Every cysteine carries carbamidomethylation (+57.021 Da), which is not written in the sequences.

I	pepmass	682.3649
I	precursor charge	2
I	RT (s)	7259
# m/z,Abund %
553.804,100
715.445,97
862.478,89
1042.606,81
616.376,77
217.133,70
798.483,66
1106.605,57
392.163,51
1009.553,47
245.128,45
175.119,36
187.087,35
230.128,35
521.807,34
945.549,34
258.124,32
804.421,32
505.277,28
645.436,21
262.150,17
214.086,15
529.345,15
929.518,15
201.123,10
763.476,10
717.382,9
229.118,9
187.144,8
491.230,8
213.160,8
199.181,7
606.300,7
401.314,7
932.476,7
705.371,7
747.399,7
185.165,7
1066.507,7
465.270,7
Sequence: AWPFM[Oxidation]VSLQLR (99%)
PTMs: oxidation on M5 | Precursor mass error: +2.5 ppm | Taxon: Homo sapiens | Measured neutral mass: 1362.715 Da | Order not shown by the fragments: A1-W2, L8-L10
Assignments: 175.12 [y1+]; 201.12 [internal SL]; 217.13 [internal PF-CO]; 230.13 [a2+]; 245.13 [internal PF]; 258.12 [b2+]; 392.16 [internal PFM[Oxidation]]; 491.23 [internal PFM[Oxidation]V]; 505.28 [y8++]; 521.81 [y9-CH4SO++]; 529.35 [y4+]; 553.80 [y9++]; 616.38 [y5+]; 715.45 [y6+]; 798.48 [y7-CH4SO+]; 862.48 [y7+]; 945.55 [y8-CH4SO+]; 1009.55 [y8+]; 1042.61 [y9-CH4SO+]; 1106.61 [y9+]

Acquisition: The sample was obtained from Homo sapiens. Sample details: material: monocyte culture supernatant (secretome); method: SDS-PAGE in-gel digest, nanoLC-MS/MS Q Exactive HCD, label-free. Fragmentation | HCD.